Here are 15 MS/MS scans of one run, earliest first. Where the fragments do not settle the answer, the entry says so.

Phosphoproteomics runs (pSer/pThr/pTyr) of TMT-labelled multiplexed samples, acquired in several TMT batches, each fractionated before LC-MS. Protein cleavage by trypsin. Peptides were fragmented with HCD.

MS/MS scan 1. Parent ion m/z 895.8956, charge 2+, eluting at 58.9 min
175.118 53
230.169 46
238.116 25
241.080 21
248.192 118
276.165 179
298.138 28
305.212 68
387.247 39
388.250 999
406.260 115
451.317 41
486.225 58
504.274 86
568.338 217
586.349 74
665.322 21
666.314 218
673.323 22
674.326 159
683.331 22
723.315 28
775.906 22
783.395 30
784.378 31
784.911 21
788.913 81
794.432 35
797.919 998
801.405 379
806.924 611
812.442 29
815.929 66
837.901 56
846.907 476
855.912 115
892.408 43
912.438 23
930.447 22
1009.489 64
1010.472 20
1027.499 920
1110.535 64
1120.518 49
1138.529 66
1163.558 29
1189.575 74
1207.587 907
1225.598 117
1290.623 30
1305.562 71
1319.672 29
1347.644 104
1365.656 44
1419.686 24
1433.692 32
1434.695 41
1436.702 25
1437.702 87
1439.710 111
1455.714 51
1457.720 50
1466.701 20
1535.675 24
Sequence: [TMTpro]-T[Phospho]PT[Phospho]PEPAEVETR [very strong]
Chemical formula: C64[13C]7H118N16[15N]2O31P2 | Intensity explained: 43% | Bonds covered: 7 of 11 | Order not shown by the fragments: P2-T3, P6-E8, V9-E10
Fragment annotation:
y1 175.118
y2 276.165
internal EPA 298.138
cleaved tag 305.212
b1 486.225
y4 504.274
b3-H3PO4 666.314
y7-H2O 783.395
y7-NH3 784.378
y7 801.405
precursor-H3PO4++ 846.907
b5-H3PO4 892.408
y8-H2O 912.438
y8 930.447
y9-H2O 1009.489
y9-NH3 1010.472
y9 1027.499
y10-H3PO4 1110.535
y11-H3PO4 1207.587
y11 1305.562

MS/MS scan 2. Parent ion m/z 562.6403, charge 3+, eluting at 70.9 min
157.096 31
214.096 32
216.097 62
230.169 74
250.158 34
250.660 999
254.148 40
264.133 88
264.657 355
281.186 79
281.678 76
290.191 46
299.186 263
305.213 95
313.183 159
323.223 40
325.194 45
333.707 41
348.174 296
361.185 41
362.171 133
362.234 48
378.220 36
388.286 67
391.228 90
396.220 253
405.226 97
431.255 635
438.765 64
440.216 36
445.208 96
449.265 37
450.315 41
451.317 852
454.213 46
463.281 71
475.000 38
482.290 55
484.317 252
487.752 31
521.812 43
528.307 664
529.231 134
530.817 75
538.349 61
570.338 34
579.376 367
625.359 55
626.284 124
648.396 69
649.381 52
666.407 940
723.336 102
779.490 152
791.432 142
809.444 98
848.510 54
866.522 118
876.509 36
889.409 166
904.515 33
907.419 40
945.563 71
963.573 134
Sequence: [TMTpro]-GS[Phospho]PPPSLSQK[TMTpro] [very strong]
Chemical formula: C59[13C]14H123N14[15N]4O24P | Intensity explained: 57% | Bonds covered: 9 of 9 | Order not shown by the fragments: none
Fragment annotation:
internal SQ 216.097
y2-NH3++ 281.678
y2++ 290.191
cleaved tag 305.213
y3-NH3++ 325.194
y3++ 333.707
b1 362.234
b2-H3PO4 431.255
y1 451.317
y6++ 482.290
y7-H2O++ 521.812
b3-H3PO4 528.307
b2 529.231
y7++ 530.817
y8-H2O++ 570.338
y2 579.376
b4-H3PO4 625.359
b3 626.284
y3-H2O 648.396
y3-NH3 649.381
y3 666.407
b4 723.336
y4 779.490
b6-H3PO4 809.444
y5-H2O 848.510
y5 866.522
b6-H2O 889.409
b6 907.419
y6-H2O 945.563
y6 963.573

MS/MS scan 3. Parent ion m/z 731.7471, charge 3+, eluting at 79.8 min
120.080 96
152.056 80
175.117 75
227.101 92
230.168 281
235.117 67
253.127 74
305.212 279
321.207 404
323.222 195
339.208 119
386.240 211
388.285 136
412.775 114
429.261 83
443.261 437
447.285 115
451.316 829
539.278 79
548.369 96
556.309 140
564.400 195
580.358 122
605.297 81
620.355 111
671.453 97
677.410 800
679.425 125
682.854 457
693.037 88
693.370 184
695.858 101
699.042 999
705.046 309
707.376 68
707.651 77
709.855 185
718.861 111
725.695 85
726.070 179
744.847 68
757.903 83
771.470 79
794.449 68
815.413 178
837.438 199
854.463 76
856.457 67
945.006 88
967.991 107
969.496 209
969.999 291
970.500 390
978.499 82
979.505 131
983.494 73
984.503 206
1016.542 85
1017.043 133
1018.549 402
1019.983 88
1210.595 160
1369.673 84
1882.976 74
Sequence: [TMTpro]-K[TMTpro]SS[Dehydrated]FSNSADDIK[TMTpro] [moderate] or [TMTpro]-K[TMTpro]SSFS[Dehydrated]NSADDIK[TMTpro] [very weak] or [TMTpro]-K[TMTpro]SSFSNS[Dehydrated]ADDIK[TMTpro] [very weak]
Too few site-determining ions to place the modification firmly.
Fragment annotation for the first candidate:
Imm-F 120.080
cleaved tag 305.212
b2++ 412.775
b3++ 447.285
y1 451.316
y2 564.400
y3 679.425
precursor-NH3+++ 726.070
b9++ 757.903
y4 794.449
b10++ 815.413
y10 1369.673

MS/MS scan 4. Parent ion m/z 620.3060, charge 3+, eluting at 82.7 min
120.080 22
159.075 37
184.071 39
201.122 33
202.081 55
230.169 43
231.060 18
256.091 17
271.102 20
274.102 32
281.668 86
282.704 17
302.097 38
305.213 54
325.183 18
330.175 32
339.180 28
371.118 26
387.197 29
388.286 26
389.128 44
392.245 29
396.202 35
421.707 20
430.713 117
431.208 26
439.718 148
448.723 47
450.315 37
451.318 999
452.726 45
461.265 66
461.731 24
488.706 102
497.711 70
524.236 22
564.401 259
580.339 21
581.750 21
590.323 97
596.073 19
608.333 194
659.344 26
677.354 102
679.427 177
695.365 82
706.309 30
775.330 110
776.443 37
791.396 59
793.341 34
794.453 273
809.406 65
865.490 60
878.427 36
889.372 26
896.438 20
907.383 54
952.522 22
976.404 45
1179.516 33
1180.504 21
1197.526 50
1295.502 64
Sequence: [TMTpro]-SS[Phospho]FSNSADDIK[TMTpro] [strong]
Chemical formula: C64[13C]14H126N15[15N]4O30P | Intensity explained: 68% | Bonds covered: 9 of 10 | Order not shown by the fragments: S2-F3
Fragment annotation:
Imm-F 120.080
internal SA 159.075
internal SN-H2O 184.071
internal SN 202.081
internal DD 231.060
internal SAD-H2O 256.091
internal SAD 274.102
y2++ 282.704
internal ADD 302.097
cleaved tag 305.213
internal SADD 389.128
b1 392.245
y1 451.318
b2-H3PO4 461.265
y2 564.401
b3-H3PO4 608.333
y3 679.427
b4-H3PO4 695.365
b3 706.309
b4-H2O 775.330
y4-H2O 776.443
b4 793.341
y4 794.453
b5-H3PO4 809.406
y5 865.490
b5-H2O 889.372
b6-H3PO4 896.438
b5 907.383
y6 952.522
b6-H2O 976.404
b9-H3PO4 1197.526
b9 1295.502

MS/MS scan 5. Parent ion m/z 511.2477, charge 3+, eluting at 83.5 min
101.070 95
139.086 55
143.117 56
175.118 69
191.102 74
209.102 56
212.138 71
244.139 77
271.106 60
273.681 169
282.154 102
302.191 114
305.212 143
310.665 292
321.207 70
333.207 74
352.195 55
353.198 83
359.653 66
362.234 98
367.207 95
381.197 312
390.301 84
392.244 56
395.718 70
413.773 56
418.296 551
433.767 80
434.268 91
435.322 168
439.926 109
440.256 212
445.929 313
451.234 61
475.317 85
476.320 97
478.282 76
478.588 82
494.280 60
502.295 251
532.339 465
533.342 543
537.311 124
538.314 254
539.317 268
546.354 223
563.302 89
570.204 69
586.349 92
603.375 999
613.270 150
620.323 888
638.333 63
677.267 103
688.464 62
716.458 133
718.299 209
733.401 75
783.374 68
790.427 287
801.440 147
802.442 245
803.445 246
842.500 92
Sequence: [TMTpro]-LQGLGS[Phospho]IHS[Phospho]R [very strong]
Chemical formula: C53[13C]7H105N17[15N]2O23P2 | Intensity explained: 32% | Bonds covered: 5 of 9 | Order not shown by the fragments: G5-S9
Fragment annotation:
Imm-Q 101.070
y1 175.118
y3-H3PO4++ 191.102
y2-H3PO4 244.139
cleaved tag 305.212
y6-H3PO4++ 359.653
y3-H3PO4 381.197
a1 390.301
b1 418.296
precursor-H3PO4+++ 478.588
y4-H3PO4 494.280
b2 546.354
b3-NH3 586.349
b3 603.375
a4 688.464
b4 716.458
y6-H3PO4 718.299
b6-H3PO4 842.500

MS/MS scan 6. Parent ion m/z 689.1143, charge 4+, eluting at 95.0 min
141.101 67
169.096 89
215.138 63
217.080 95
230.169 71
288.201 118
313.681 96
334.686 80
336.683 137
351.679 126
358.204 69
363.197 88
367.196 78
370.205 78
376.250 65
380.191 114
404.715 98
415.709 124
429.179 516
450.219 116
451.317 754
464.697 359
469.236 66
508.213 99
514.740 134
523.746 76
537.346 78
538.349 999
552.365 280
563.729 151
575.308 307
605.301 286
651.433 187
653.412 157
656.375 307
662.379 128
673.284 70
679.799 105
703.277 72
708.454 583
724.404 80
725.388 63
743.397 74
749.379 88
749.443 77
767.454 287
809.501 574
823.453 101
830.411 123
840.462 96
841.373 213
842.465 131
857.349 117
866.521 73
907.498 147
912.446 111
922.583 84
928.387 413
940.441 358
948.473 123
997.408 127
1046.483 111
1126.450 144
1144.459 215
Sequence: [TMTpro]-NSS[Phospho]PAVPAPTPEGVQAVNTTK[TMTpro] [weak] or [TMTpro]-NS[Phospho]SPAVPAPTPEGVQAVNTTK[TMTpro] [very weak]
Too few site-determining ions to place the modification firmly.
Fragment annotation for the first candidate:
internal PAPT 367.196
y1 451.317
y2 552.365
b3-H3PO4 575.308
y3 653.412
b3 673.284
y11++ 724.404
b5-H3PO4 743.397
y4-H2O 749.443
y4 767.454
y13++ 823.453
b5 841.373
b6-H3PO4 842.465
y5 866.521
y15++ 907.498
a6 912.446
b6 940.441

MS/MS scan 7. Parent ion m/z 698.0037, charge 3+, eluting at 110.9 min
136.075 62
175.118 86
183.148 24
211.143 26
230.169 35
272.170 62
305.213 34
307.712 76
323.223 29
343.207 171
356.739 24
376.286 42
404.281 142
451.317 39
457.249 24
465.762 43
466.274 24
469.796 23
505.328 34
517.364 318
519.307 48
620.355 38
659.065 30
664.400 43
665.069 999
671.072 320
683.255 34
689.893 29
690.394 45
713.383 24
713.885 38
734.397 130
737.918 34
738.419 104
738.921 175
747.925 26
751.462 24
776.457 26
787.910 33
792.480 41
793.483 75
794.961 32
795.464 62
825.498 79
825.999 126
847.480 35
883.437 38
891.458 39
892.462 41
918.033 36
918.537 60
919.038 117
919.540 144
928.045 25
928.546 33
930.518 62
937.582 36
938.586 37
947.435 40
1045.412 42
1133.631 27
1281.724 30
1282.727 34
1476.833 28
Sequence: [TMTpro]-DVTNLTVGGFTPM[Oxidation]S[Phospho]PR [strong]
Chemical formula: C81[13C]7H144N21[15N]2O31PS | Intensity explained: 13% | Bonds covered: 8 of 15 | Order not shown by the fragments: D1-V2, T6-V7, G8-T11, P12-S14
Fragment annotation:
y1 175.118
y2 272.170
cleaved tag 305.213
b2 519.307
b3 620.355
y5 683.255
b4 734.397
b5 847.480
b6-H2O 930.518
y9-H3PO4 947.435
y9 1045.412

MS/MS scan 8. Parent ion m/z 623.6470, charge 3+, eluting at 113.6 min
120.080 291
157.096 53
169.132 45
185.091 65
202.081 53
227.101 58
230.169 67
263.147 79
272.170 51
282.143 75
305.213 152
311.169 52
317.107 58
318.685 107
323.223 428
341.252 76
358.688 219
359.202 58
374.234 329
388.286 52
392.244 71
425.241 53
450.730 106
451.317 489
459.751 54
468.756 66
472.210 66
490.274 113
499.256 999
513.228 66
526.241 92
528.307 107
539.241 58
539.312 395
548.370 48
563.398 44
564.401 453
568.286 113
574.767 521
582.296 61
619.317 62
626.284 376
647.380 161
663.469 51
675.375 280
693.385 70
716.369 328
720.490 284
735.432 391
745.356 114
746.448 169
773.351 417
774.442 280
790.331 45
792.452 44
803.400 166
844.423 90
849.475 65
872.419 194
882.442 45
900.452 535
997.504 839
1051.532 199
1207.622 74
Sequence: [TMTpro]-S[Phospho]PGFVPPSPEFAPR [strong]
Chemical formula: C78[13C]7H127N18[15N]2O25P | Intensity explained: 52% | Bonds covered: 10 of 13 | Order not shown by the fragments: P2-G3, F11-A12, P13-R14
Fragment annotation:
Imm-F 120.080
internal PS-CO 157.096
internal PS 185.091
internal PE 227.101
y2 272.170
internal PPS 282.143
cleaved tag 305.213
y6++ 358.688
y8++ 450.730
b1 472.210
y4 490.274
y9++ 499.256
b3-H3PO4 528.307
y5 619.317
b3 626.284
b4-H3PO4 675.375
y6 716.369
a4 745.356
b4 773.351
b5-H3PO4 774.442
y7 803.400
a5 844.423
b5 872.419
y8-H2O 882.442
y8 900.452
y9 997.504

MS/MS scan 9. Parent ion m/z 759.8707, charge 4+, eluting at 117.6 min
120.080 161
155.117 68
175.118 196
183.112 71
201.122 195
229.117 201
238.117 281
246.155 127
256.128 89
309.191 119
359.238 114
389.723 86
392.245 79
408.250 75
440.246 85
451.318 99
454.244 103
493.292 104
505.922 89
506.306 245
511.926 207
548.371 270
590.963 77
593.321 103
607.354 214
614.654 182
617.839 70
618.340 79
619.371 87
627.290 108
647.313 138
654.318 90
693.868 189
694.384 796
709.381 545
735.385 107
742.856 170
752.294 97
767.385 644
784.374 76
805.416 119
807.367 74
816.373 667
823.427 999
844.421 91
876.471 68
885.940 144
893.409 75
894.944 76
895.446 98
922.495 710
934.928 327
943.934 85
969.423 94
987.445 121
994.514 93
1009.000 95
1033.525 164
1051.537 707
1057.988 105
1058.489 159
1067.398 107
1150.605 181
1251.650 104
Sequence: [TMTpro]-STFS[Phospho]PTPRPEM[Oxidation]PGTVEVESTFLAR [strong]
Chemical formula: C124[13C]7H208N31[15N]2O45PS | Intensity explained: 77% | Bonds covered: 15 of 23 | Order not shown by the fragments: F3-E10, P12-G13
Fragment annotation:
Imm-F 120.080
y1 175.118
internal TV-H2O 183.112
internal TV 201.122
internal VE 229.117
internal PGT-H2O 238.117
y2 246.155
internal PGT 256.128
y3 359.238
b1 392.245
b2 493.292
y4 506.306
y5 607.354
internal PRPEM[Oxidation] 627.290
b10-H3PO4++ 693.868
y6 694.384
b4-H3PO4 709.381
b10++ 742.856
b11-H3PO4++ 767.385
y7-H2O 805.416
b11++ 816.373
y7 823.427
b13-H3PO4++ 844.421
b13++ 893.409
b14-H3PO4++ 894.944
b14-H3PO4++ 13C 895.446
y8 922.495
b14-H2O++ 934.928
b14++ 943.934
b6-H2O 987.445
b16-H3PO4++ 1009.000
y9-H2O 1033.525
y9 1051.537
b16++ 1057.988
b16++ 13C 1058.489
y10 1150.605
y11 1251.650

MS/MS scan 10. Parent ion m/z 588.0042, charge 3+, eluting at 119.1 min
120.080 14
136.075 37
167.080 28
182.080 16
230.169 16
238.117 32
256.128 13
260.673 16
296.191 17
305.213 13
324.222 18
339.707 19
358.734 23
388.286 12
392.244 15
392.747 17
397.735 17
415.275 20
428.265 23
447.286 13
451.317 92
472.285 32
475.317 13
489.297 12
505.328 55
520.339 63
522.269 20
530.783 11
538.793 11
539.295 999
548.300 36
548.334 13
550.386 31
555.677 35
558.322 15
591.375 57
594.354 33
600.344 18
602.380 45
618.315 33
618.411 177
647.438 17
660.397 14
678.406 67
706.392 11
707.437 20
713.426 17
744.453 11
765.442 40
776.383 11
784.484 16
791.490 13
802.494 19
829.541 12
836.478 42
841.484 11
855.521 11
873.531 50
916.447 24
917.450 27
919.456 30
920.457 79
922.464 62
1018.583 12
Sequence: [TMTpro]-SILPSALSAS[Phospho]K[TMTpro] [very strong]
Chemical formula: C63[13C]14H135N14[15N]4O25P | Intensity explained: 28% | Bonds covered: 8 of 10 | Termini: one end was not made by the enzyme | Order not shown by the fragments: P4-S5, S8-A9
Fragment annotation:
internal PSA-H2O 238.117
internal PSA 256.128
y2-H3PO4++ 260.673
y3-H3PO4++ 296.191
cleaved tag 305.213
y4-H3PO4++ 339.707
b1 392.244
y1 451.317
b2 505.328
y2-H3PO4 520.339
y3-H3PO4 591.375
y2 618.315
b3 618.411
y4-H3PO4 678.406
y4 776.383
b5-H2O 784.484
y5-H3PO4 791.490
b5 802.494
b6-H2O 855.521
b6 873.531

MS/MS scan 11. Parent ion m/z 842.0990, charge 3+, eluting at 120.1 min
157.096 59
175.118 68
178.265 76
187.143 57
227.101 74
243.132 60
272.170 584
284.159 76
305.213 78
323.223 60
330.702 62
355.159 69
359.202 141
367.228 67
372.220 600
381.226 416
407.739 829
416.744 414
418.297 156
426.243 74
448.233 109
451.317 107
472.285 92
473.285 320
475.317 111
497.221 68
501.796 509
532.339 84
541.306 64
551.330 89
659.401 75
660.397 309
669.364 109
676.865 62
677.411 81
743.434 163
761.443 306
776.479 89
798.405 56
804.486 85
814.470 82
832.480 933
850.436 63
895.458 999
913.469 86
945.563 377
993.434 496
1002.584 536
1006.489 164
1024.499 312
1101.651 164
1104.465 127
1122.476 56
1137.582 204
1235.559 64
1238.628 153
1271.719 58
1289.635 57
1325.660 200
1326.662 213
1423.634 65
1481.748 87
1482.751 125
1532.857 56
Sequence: [TMTpro]-LGGQTAIGVSTLEPEQS[Phospho]LSPR [very strong]
Chemical formula: C99[13C]7H180N27[15N]2O39P | Intensity explained: 64% | Bonds covered: 16 of 20 | Order not shown by the fragments: S10-T11, P14-S17
Fragment annotation:
internal GV 157.096
y1 175.118
internal EP 227.101
internal LE 243.132
y2 272.170
cleaved tag 305.213
internal PEQ 355.159
y3 359.202
b1 418.297
y8-H3PO4++ 448.233
y4 472.285
b2 475.317
y8++ 497.221
b3 532.339
y5-H3PO4 541.306
b4 660.397
y6-H3PO4 669.364
b5-H2O 743.434
b5 761.443
y7-H3PO4 798.405
a6 804.486
b6-H2O 814.470
b6 832.480
y8-H3PO4 895.458
b7 945.563
y8 993.434
b8 1002.584
y9-H3PO4 1024.499
b9 1101.651
y9-H2O 1104.465
y9 1122.476
y10-H3PO4 1137.582
y10 1235.559
y11-H3PO4 1238.628
b11-H2O 1271.719
y12-H3PO4 1325.660
y12-H3PO4 13C 1326.662
y12 1423.634
y14-H3PO4 1481.748
y14-H3PO4 13C 1482.751

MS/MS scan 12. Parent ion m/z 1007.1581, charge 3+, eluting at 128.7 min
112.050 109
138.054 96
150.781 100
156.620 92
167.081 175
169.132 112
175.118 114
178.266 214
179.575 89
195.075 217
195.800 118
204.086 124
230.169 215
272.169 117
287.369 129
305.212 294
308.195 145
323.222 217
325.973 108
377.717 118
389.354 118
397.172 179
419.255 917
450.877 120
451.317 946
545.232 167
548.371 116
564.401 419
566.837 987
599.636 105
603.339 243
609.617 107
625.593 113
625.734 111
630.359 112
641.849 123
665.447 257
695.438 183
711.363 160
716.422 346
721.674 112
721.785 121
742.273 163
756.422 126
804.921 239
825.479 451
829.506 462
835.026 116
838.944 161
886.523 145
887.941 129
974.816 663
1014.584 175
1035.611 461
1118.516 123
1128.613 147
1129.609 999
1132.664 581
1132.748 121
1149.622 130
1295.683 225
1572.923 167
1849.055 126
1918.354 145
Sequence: [TMTpro]-NPSLLGQDPS[Phospho]PETS[Phospho]PPIC[Carbamidomethyl]TLK[TMTpro] [moderate] or [TMTpro]-NPSLLGQDPS[Phospho]PET[Phospho]SPPIC[Carbamidomethyl]TLK[TMTpro] [very weak] or [TMTpro]-NPSLLGQDPSPET[Phospho]S[Phospho]PPIC[Carbamidomethyl]TLK[TMTpro] [very weak]
Too few site-determining ions to place the modification firmly.
Fragment annotation for the first candidate:
cleaved tag 305.212
internal PPI 308.195
b1 419.255
y1 451.317
y2 564.401
y7++ 566.837
b3 603.339
y3 665.447
b4 716.422
y4 825.479
b5 829.506
b6 886.523
b7 1014.584
y6 1035.611
b8 1129.609
y7 1132.664
b10-H3PO4 1295.683

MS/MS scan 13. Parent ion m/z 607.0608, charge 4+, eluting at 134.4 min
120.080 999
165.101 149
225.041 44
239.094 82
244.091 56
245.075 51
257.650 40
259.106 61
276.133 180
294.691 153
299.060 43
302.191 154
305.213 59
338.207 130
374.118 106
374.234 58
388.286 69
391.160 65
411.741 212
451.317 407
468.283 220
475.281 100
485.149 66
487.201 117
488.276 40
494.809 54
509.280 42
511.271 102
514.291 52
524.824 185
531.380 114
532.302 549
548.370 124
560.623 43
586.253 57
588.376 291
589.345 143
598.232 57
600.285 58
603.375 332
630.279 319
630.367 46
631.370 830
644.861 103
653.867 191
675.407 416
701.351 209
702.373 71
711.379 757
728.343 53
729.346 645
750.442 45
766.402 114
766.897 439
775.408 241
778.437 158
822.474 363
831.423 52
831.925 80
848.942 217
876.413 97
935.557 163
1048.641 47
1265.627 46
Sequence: [TMTpro]-S[Phospho]TGVFQDEELLFSHK[TMTpro] [moderate] or [TMTpro]-ST[Phospho]GVFQDEELLFSHK[TMTpro] [very weak]
Too few site-determining ions to place the modification firmly.
Fragment annotation for the first candidate:
Imm-F 120.080
internal QD 244.091
internal DE 245.075
internal FQ 276.133
y2++ 294.691
cleaved tag 305.213
y3++ 338.207
internal DEE 374.118
internal FQD 391.160
y4++ 411.741
y1 451.317
y5++ 468.283
b2-H3PO4 475.281
internal DEEL 487.201
y6++ 524.824
b3-H3PO4 532.302
y2 588.376
y7++ 589.345
b3 630.279
b4-H3PO4 631.370
y8-H2O++ 644.861
y8++ 653.867
y3 675.407
a4 701.351
y9-H2O++ 702.373
y9++ 711.379
b4 729.346
y10-H2O++ 766.402
y10-NH3++ 766.897
y10++ 775.408
b5-H3PO4 778.437
y4 822.474
y11++ 848.942
b5 876.413
y5 935.557
y6 1048.641

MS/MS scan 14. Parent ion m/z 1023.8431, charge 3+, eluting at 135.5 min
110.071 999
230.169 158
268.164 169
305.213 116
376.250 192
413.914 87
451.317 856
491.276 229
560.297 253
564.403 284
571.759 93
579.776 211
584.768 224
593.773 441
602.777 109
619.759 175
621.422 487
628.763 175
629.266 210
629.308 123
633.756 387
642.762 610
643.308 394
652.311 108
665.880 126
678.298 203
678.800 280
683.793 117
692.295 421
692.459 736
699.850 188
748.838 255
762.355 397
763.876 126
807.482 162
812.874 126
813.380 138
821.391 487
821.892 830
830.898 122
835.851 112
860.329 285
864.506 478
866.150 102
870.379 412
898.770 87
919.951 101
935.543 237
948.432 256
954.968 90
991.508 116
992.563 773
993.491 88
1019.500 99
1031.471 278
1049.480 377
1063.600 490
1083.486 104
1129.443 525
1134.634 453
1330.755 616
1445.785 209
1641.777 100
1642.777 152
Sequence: [TMTpro]-ADS[Phospho]SDWTHVLQDPVAAGAGDAGLK[TMTpro] [moderate] or [TMTpro]-ADSS[Phospho]DWTHVLQDPVAAGAGDAGLK[TMTpro] [very weak]
Too few site-determining ions to place the modification firmly.
Fragment annotation for the first candidate:
Imm-H 110.071
internal PVA 268.164
cleaved tag 305.213
b1 376.250
y1 451.317
b2 491.276
b3-H3PO4 560.297
y2 564.403
b8-H3PO4++ 593.773
y3 621.422
b8-H2O++ 633.756
b8++ 642.762
b9-H3PO4++ 643.308
y12++ 665.880
b9++ 692.295
y4 692.459
b10-H3PO4++ 699.850
b10++ 748.838
b5-H3PO4 762.355
b11-H3PO4++ 763.876
y5 807.482
b12-H3PO4++ 821.391
b12-H3PO4++ 13C 821.892
b5 860.329
y6 864.506
b12++ 870.379
y7 935.543
b6-H3PO4 948.432
b15-H3PO4++ 954.968
y8 992.563
b7-H3PO4 1049.480
y9 1063.600
b7-H2O 1129.443
y10 1134.634
y12 1330.755
y13 1445.785
b12-H3PO4 1641.777
b12-H3PO4 13C 1642.777

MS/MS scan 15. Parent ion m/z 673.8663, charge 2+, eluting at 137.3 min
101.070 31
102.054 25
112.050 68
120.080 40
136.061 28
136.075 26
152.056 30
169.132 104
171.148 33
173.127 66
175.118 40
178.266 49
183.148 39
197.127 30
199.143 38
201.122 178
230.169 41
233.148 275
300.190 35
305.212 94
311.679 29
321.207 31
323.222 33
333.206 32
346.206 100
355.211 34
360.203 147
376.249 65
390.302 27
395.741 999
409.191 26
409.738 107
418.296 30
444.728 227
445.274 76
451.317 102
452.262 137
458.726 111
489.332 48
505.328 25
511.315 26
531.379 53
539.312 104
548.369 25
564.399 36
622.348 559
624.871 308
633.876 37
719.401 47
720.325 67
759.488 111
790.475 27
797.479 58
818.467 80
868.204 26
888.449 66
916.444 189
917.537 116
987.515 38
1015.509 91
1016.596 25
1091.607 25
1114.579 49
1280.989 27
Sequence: [TMTpro]-AYT[Phospho]PVVVTL [very strong]
Chemical formula: C54[13C]7H101N10[15N]2O19P | Intensity explained: 39% | Bonds covered: 6 of 8 | Termini: one end was not made by the enzyme | Order not shown by the fragments: P4-V5, T8-L9
Fragment annotation:
Imm-Y 136.075
y2 233.148
internal VVT 300.190
cleaved tag 305.212
b1 376.249
a2 511.315
b2 539.312
b3-H3PO4 622.348
precursor-H3PO4++ 624.871
b4-H3PO4 719.401
b3 720.325
b5-H3PO4 818.467
a5 888.449
b5 916.444
b6-H3PO4 917.537
a6 987.515
b6 1015.509
b7-H3PO4 1016.596
b7 1114.579